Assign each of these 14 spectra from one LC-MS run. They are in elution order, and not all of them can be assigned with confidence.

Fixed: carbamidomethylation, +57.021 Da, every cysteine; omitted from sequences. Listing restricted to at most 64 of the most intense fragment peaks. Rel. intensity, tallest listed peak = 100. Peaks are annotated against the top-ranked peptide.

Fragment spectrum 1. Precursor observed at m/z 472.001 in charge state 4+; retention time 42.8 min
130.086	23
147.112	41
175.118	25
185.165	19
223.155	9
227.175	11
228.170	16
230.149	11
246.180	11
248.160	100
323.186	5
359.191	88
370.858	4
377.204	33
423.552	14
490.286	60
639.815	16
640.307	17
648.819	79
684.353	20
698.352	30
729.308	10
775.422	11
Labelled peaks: 147.112 y1+, 248.160 y2+, 377.204 y3+, 490.286 y4+, 775.422 y7+, 228.170 b2+, 370.858 b9+++, 648.819 b11++, 698.352 b12++, 130.086 y1-NH3+, 230.149 y2-H2O+, 359.191 y3-H2O+, 639.815 b11-H2O++, 640.307 b11-NH3++
Putative IDs:
- VKQYKNPHN(+0.98)GEVIETK (fair)
- VKQYKN(+0.98)PHNGEVIETK (speculative)
- VKQ(+0.98)YKNPHNGEVIETK (speculative)
The fragments leave the site open.

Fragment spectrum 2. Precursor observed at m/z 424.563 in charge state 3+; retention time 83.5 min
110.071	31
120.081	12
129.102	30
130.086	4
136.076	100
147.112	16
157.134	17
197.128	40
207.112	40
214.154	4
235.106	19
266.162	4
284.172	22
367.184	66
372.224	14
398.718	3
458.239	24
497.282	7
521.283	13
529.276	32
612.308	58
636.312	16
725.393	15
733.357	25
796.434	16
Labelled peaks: 147.112 y1+, 284.172 y2+, 497.282 y4+, 612.308 y5+, 725.393 y6+, 796.434 y7+, 398.718 y7++, 129.102 y1-H2O+, 130.086 y1-NH3+, 266.162 y2-H2O+, 458.239 b4-H2O+, 529.276 b5-H2O+, 214.154 a2+, 207.112 int(AY-CO), 235.106 int(AY), 110.071 immonium H, 136.076 immonium Y
Putative IDs:
- QLAYAIN(+0.98)NVHK (good)
Formula: C57H90N16O17; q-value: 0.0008; Order taken from the database: Q1-Y4, N8-V9

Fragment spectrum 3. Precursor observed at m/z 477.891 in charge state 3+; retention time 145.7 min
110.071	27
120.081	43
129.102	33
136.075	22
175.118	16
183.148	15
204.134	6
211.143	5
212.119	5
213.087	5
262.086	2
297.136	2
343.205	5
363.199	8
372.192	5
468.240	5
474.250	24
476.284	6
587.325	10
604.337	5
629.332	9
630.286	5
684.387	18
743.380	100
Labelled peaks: 175.118 y1+, 363.199 y3+, 476.284 y4+, 604.337 y5+, 587.325 y5-NH3+, 120.081 immonium F, 136.075 immonium Y
Putative IDs:
- DSYNEFAQLTSR with an M+1 precursor (good)
Formula: C61H91N17O23; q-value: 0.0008; Order taken from the database: D1-A7, T10-S11

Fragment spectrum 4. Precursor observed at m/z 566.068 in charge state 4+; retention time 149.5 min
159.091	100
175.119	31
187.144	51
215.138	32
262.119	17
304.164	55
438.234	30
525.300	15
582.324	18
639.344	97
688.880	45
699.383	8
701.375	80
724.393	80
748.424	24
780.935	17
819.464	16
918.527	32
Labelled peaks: 175.119 y1+, 525.300 y10++, 582.324 y11++, 639.344 y12++, 688.880 y13++, 724.393 y14++, 780.935 y15++, 699.383 b6+, 159.091 immonium W
Putative IDs:
- WSQALLIAVNNGSAHVAPVRR with an M+2 precursor (good)
Formula: C100H163N33O27; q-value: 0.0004; Order taken from the database: W1-L6, G12-R20

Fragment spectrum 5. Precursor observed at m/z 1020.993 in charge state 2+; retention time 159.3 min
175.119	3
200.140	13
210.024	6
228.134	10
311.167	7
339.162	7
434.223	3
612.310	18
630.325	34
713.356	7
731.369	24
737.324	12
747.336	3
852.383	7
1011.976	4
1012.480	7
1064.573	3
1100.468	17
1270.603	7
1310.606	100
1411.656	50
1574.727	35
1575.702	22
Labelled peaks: 434.223 y4+, 737.324 y7+, 1100.468 y10+, 1310.606 y12+, 1411.656 y13+, 1574.727 y14+, 339.162 b4+, 630.325 b6+, 731.369 b7+, 200.140 y2-H2O+, 612.310 b6-H2O+, 713.356 b7-H2O+, 1011.976 p-H2O++, 1012.480 p-NH3++
Putative IDs:
- AN(-17.03)GLKYTPITFDTSDESAK (speculative)

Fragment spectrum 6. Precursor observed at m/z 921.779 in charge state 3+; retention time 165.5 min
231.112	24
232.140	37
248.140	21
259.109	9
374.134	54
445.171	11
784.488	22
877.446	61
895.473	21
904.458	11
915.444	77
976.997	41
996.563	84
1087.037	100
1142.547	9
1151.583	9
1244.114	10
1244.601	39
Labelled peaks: 784.488 y6+, 996.563 y8+, 895.473 y15++, 976.997 y16++, 1087.037 y18++, 1244.114 y21++, 1142.547 y19-NH3++, 259.109 b2-NH3+, 374.134 b3-NH3+, 445.171 b4-NH3+, 248.140 a2+, 915.444 p-H2O+++
Putative IDs:
- QFDAQGYYYSAEQSKPDHLVFLR with an M+1 precursor (fair)
- Q(+0.98)FDAQGYYYSAEQSKPDHLVFLR (speculative)
A deamidated peptide is hard to tell from a heavier isotope of the unmodified one.

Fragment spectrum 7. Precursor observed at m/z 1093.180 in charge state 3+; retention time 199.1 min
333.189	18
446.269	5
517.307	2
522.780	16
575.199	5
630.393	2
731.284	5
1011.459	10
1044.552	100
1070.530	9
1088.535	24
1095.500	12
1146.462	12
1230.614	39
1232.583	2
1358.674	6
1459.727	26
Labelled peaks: 333.189 y3+, 446.269 y4+, 517.307 y5+, 630.393 y6+, 1044.552 y10+, 522.780 y10++, 1230.614 y12+, 1358.674 y13+, 1459.727 y14+, 1011.459 y19++, 1095.500 y21++, 1088.535 b12+, 1070.530 b12-H2O+, 575.199 int(PAMCD)
Putative IDs:
- DIGSVGQFAGGVPAMCDGVTQGEPGMELAIASR (fair)
- EVGSVGQFAGGVPAMCDGVTQGEPGMELAIASR (speculative)
More than one peptide fits the precursor and some of the fragments.

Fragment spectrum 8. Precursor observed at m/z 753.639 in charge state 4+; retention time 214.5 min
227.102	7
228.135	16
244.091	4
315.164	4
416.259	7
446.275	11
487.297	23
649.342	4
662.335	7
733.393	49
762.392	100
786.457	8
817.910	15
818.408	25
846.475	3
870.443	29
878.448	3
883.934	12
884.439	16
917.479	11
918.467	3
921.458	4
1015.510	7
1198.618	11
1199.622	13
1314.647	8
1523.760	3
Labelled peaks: 446.275 y4+, 662.335 y6+, 733.393 y7+, 870.443 y8+, 1198.618 y11+, 649.342 y12++, 1523.760 y14+, 762.392 y14++, 883.934 y16++, 315.164 b3+, 818.408 b7+, 917.479 b8+, 817.910 y15-NH3++, 227.102 int(PE), 228.135 int(NL), 244.091 int(QD), 884.439 y16++ M+1, 1199.622 y11+ M+1
Putative IDs:
- ISNLQDFVLNVDQPEVSLQHATDSALR with an M+2 precursor (good)
Formula: C130H209N37O45; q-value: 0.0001; Order taken from the database: I1-N3, L4-F7, L9-V11, D12-Q13, P14-E15, S17-Q19, T22-D23, S24-R27

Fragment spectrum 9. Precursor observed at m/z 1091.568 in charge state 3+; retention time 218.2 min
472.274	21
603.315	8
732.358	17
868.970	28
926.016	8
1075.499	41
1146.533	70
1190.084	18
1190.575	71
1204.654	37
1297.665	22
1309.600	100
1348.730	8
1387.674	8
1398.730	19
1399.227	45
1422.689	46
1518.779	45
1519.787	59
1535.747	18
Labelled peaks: 603.315 y5+, 732.358 y6+, 1075.499 y9+, 1146.533 y10+, 1309.600 y11+, 1422.689 y12+, 1535.747 y13+, 1204.654 y22++, 1297.665 y24++, 1398.730 y26++, 868.970 b18++, 1399.227 y26++ M+1
Putative IDs:
- LTGGFTTGEPVRPGGPLVILYADDLEATQQR with an M+1 precursor (good)
Formula: C145H231N39O47; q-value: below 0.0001; Order taken from the database: L1-F5, G8-E9, P10-V18, D23-L25, A27-R31

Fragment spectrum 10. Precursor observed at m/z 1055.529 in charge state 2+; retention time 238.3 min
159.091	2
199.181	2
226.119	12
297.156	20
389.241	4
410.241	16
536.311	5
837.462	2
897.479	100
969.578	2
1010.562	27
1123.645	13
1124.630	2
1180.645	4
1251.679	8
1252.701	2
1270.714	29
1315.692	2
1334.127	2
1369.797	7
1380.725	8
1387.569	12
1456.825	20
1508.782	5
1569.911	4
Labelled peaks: 389.241 y3+, 536.311 y4+, 837.462 y7+, 1180.645 y10+, 1251.679 y11+, 1380.725 y12+, 1508.782 y13+
Putative IDs:
- NNGGGSLQEATELTSLFIEK with an M+2 precursor (fair)
- NN(+0.98)GGGSLQEATELTSLFIEK with an M+1 precursor (speculative)
A deamidated peptide is hard to tell from a heavier isotope of the unmodified one.

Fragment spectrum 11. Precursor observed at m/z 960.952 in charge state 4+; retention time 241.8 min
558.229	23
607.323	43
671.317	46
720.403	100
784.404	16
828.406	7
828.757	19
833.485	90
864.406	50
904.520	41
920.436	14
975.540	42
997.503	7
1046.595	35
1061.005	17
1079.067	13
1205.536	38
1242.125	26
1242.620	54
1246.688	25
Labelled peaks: 607.323 y5+, 720.403 y6+, 833.485 y7+, 1061.005 y19++, 1205.536 y21++, 558.229 b4+, 671.317 b5+, 784.404 b6+, 997.503 b8+
Putative IDs:
- DQWQILNVAN(+0.98)FVCEPERDGTNSDGCVIINFAQK with an M+2 precursor (tentative)
- DQWQILNVANFVCEPERDGTNSDGCVIINFAQK with an M+3 precursor (speculative)
- DQWQILN(+0.98)VANFVCEPERDGTNSDGCVIINFAQK with an M+2 precursor (speculative)
A deamidated peptide is hard to tell from a heavier isotope of the unmodified one.

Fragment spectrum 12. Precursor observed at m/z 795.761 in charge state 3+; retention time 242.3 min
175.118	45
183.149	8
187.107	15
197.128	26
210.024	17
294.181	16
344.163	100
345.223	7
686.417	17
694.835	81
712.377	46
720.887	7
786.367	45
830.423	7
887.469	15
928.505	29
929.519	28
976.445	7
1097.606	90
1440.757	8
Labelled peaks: 294.181 y2+, 197.128 y3++, 887.469 y7+, 1097.606 y9+, 1440.757 y12+, 720.887 y12++, 187.107 b2+, 712.377 y12-NH3++, 344.163 int(PVM(+15.99))
Putative IDs:
- SVVTQASSAIPVM(+15.99)PLYLSMVFK with an M+1 precursor (good)
Formula: C109H178N24O31S2; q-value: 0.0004; Order taken from the database: S1-V2, V3-I10, P11-M13, P14-L15, Y16-M19, F21-K22

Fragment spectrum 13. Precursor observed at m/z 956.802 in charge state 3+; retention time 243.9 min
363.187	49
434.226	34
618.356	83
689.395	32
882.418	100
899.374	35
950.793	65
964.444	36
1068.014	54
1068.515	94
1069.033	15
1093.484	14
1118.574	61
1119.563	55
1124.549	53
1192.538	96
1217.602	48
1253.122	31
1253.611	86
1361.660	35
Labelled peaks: 363.187 y3+, 434.226 y4+, 882.418 b14++, 1068.014 b17++, 1124.549 b18++, 1217.602 b19++, 1253.122 b20++, 1068.515 y17-NH3++, 1253.611 y20-H2O++, 950.793 p-NH3+++
Putative IDs:
- LTEEIERLEREYSDLEEIWASEK with an M+1 precursor (tentative)

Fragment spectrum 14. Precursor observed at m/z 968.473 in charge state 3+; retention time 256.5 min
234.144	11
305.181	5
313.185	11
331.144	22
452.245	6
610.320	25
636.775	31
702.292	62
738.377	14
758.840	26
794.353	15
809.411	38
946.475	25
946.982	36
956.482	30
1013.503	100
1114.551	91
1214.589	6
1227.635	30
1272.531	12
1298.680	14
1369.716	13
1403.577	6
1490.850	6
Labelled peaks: 234.144 y2+, 305.181 y3+, 452.245 y4+, 610.320 y6+, 738.377 y7+, 809.411 y8+, 956.482 y9+, 1013.503 y10+, 1114.551 y11+, 1227.635 y12+, 1298.680 y13+, 1369.716 y14+, 313.185 b3+, 1272.531 b12+
Putative IDs:
- QAIDSDNNQTGQM(+15.99)LAALTGFAQGTFASK with an M+2 precursor (good)
Formula: C122H193N35O45S; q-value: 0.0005; Order taken from the database: Q1-I3, D4-Q12, M13-L14, G23-T24, S27-K28

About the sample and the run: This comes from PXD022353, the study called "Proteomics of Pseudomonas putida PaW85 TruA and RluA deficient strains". Species: Pseudomonas putida KT2440. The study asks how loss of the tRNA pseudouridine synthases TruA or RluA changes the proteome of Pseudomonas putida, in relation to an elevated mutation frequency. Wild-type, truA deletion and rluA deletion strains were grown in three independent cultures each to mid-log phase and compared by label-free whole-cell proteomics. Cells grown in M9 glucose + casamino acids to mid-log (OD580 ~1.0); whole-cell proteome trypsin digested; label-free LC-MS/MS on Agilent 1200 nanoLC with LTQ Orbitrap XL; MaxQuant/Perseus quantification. Recorded for this sample: strain: PaW85 (KT2440 isogenic); material: whole cells; genotype: rluA deletion; medium: M9 glucose + casamino acids; time: mid-log phase. Protease used: trypsin. MS used: LTQ Orbitrap XL.